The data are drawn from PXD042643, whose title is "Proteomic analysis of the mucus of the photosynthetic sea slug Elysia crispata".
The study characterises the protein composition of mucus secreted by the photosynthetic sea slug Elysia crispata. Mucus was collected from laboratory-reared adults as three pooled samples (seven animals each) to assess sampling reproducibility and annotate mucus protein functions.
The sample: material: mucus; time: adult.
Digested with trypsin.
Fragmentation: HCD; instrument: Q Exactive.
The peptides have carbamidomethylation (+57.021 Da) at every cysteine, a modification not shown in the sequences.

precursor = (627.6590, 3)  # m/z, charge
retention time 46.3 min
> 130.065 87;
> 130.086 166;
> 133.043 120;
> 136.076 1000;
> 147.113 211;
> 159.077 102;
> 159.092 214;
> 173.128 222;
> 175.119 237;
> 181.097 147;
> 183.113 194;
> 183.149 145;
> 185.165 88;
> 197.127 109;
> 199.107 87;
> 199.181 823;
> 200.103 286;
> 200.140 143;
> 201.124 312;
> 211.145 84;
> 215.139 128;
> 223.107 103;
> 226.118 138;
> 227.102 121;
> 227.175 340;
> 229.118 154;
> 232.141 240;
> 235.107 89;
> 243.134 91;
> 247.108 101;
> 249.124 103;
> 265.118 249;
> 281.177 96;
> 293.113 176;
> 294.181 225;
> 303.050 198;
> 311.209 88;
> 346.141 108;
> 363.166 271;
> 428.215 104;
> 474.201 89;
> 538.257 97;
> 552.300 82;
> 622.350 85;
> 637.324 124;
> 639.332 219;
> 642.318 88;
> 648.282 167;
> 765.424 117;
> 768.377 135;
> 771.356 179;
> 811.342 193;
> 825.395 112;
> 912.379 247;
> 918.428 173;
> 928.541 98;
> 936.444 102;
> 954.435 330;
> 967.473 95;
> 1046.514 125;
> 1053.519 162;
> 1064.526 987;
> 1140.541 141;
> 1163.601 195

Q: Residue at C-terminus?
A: Residue: lysine (K).

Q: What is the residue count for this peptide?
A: A total of 16 residues.

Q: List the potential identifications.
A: LLEYAQVPSDKVDEFK (very strong)

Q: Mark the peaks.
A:
mz,ion
147.11,y1+ +K
294.18,y2+ +F
538.26,y4+ +DE
637.32,y5+ +V
765.42,y6+ +K
967.47,y8+ +SD
1064.53,y9+ +P
1163.60,y10+ +V
227.18,b2+ +LL
130.09,y1-NH3+
1046.51,y9-H2O+
199.18,a2+
363.17,internal-YAQ
428.22,internal-PSDK
136.08,Imm-Y

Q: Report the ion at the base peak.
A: For m/z 136.076, the assignment is Imm-Y: the immonium ion of tyrosine.

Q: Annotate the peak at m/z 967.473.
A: At m/z 967.473: y8+, corresponding to the last 8 residues (SDKVDEFK), charge 1+.